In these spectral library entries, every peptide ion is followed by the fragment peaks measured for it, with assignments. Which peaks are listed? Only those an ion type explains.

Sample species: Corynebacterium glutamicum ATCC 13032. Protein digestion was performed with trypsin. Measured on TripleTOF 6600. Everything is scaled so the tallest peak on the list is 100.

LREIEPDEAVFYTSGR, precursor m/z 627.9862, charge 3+
120.080 48 imm. F
136.079 29 imm. Y
158.093 15 y1-NH3
270.190 14 b2
283.142 15 y5-H2O++
302.147 15 y3-NH3
382.218 14 b3-NH3
403.201 15 y4-NH3
420.216 44 y4
583.286 70 y5
641.375 83 b5
730.359 74 y6
829.436 15 y7
853.447 100 b7
954.489 15 a8
982.490 49 b8
1053.529 70 b9
Probability: 99%